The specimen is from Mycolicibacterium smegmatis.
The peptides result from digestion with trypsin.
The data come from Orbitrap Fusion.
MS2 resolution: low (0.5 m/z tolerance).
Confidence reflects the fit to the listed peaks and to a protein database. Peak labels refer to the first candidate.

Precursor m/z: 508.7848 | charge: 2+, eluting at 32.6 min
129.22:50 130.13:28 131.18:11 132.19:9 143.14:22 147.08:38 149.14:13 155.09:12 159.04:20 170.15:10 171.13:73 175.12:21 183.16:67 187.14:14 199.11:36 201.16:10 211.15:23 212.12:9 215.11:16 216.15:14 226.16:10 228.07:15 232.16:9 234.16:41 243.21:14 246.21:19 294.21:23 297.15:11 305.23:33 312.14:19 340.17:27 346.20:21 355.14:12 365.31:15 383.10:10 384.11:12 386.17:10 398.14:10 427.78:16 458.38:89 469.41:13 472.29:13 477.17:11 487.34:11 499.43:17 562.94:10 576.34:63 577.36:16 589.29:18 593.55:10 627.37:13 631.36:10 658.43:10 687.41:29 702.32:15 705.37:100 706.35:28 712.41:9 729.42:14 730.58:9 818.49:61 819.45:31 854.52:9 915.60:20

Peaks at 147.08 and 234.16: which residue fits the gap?
Gap 87.08: serine (S), residue mass 87.03.

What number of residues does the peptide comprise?
10 residues long.

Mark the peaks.
147.08 -> y1 +K, 234.16 -> y2 +S, 305.23 -> y3 +A, 576.34 -> y6 +GTL, 705.37 -> y7 +E, 818.49 -> y8 +L, 915.60 -> y9 +P, 458.38 -> y9(2+), 199.11 -> b2 +TP, 312.14 -> b3 +L, 712.41 -> b7, 687.41 -> y7-H2O, 294.21 -> b3-H2O, 171.13 -> a2, 577.36 -> y6 iso1, 706.35 -> y7 iso1, 819.45 -> y8 iso1

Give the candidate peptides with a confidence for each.
TPLEGTLASK, 0.99

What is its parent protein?
Nuclease (MSMEI_0363, I7G300), residues 536 to 545.